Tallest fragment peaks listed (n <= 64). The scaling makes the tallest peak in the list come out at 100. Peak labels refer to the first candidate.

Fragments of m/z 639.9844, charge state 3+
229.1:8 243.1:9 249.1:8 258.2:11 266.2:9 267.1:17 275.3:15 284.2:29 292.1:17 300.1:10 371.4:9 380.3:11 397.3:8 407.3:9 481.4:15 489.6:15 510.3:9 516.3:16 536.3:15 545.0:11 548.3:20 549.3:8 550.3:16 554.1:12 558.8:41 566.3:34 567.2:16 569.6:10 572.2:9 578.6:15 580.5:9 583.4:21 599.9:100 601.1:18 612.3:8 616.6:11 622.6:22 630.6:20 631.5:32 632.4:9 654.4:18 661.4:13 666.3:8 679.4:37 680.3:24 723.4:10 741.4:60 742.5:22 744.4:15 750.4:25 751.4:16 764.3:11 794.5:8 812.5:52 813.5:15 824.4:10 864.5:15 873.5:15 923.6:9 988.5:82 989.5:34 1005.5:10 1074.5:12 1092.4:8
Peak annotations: 284.2: y2 +HK, 397.3: y3 +I, 583.4: y5 +GE, 292.1: y5(2+), 654.4: y6 +A, 741.4: y7 +S, 371.4: y7(2+), 812.5: y8 +A, 267.1: b2 +EH, 566.3: b5 +LDA, 679.4: b6 +I, 750.4: b7 +A, 864.5: b8 +N, 554.1: b10(2+) +NQ, 266.2: y2-18, 723.4: y7-18, 249.1: b2-18, 548.3: b5-18, 380.3: b3 or y3-17, 549.3: b5-18+i, 567.2: b5+i, 742.5: y7+i, 751.4: b7+i, 813.5: y8+i
Sequence: EHLDAIANNQASAGEIHK
P(correct): 0.99
Modified residues: none
Calculated mass: 1916.9341 Da
Precursor mass error: -1.4 ppm

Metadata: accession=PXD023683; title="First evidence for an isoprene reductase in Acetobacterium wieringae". The sample: organism: enrichment culture (Acetobacterium wieringae and Comamonas sp.); material: cells; medium: H2/bicarbonate minimal medium; treatment: no isoprene; time: 10 days. Digestion: trypsin. How were the spectra acquired? On Orbitrap Fusion Lumos, using HCD. MS2 resolution: low (0.5 m/z tolerance).